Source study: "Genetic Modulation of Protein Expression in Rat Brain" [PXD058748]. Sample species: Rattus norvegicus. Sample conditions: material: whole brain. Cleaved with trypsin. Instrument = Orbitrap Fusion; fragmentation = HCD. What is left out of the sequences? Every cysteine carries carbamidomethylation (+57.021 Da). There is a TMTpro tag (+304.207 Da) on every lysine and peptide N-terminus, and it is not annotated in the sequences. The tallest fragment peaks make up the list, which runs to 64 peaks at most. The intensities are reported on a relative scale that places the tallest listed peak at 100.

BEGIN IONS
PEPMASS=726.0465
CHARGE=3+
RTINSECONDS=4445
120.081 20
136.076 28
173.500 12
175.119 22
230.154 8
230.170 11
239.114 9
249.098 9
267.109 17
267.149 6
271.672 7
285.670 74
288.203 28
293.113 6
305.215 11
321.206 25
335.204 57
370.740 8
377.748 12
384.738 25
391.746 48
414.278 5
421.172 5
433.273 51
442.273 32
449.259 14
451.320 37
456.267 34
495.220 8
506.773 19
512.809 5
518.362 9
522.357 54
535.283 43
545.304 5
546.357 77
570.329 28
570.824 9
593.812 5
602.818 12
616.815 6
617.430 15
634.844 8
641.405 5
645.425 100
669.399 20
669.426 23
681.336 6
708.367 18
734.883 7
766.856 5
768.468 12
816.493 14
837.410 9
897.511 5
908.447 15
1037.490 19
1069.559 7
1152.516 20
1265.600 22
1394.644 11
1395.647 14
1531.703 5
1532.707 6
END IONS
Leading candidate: QLVHELDEAEYQEIR (prob. 0.99)
Calculated monoisotopic mass: 2175.1133 Da
Explained intensity: 51%
Backbone bonds with an ion: 13 of 14
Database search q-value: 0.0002
Species: Rattus norvegicus
Precursor neutral mass: 2175.118 Da
Fragment matches: {"y1": 175.119, "y2": 288.203, "y4": 545.304, "y5": 708.367, "y6": 837.410, "y7": 908.447, "y8": 1037.490, "y9": 1152.516, "y10": 1265.600, "y11": 1394.644, "y12": 1531.703, "b1": 433.273, "b2": 546.357, "b3": 645.425, "b4²⁺": 391.746, "b5²⁺": 456.267, "b6²⁺": 512.809, "b8²⁺": 634.844, "b10²⁺": 734.883, "a2": 518.362, "a3": 617.430, "HE-CO internal": 239.114, "HE-H2O internal": 249.098, "HE internal": 267.109, "EY internal": 293.113, "EYQ internal": 421.172, "HELD internal": 495.220, "immonium Y": 136.076, "whole tag": 305.215, "y11 13C": 1395.647, "y12 13C": 1532.707}